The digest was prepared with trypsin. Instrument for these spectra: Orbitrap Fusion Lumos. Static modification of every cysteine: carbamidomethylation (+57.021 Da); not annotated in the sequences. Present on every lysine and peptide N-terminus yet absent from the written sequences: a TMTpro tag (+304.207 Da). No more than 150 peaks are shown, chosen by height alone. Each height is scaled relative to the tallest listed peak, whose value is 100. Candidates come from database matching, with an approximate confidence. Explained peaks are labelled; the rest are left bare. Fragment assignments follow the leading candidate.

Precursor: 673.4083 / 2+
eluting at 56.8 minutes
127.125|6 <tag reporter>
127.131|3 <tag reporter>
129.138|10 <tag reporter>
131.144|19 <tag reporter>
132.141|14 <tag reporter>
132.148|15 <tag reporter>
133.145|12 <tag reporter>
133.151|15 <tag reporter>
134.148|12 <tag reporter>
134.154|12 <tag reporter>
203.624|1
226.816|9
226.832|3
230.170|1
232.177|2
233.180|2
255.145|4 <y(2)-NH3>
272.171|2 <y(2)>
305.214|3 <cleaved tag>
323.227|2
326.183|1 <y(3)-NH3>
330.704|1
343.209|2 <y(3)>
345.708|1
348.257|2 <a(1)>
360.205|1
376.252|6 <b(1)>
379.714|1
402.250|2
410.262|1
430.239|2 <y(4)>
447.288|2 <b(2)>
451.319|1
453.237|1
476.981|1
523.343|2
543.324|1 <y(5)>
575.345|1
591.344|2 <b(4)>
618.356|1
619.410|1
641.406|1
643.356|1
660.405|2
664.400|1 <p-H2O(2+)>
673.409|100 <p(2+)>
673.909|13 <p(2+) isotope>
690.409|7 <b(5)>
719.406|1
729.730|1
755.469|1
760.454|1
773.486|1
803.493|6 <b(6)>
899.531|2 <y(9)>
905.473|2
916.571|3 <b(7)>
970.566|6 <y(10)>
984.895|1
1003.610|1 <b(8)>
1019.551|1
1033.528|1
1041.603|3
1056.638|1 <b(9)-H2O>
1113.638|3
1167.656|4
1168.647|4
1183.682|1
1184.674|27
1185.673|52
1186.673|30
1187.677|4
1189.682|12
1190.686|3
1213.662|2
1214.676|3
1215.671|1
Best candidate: AAGSVLISAPR
Probability: 0.99
PTMs: only the fixed ones
Formula: C53[13C]7H105N15[15N]2O17
Calculated monoisotopic mass: 1344.8050 Da
Error: -2.2 ppm
Bonds covered: 8 of 10
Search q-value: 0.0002
Neutral mass: 1344.802 Da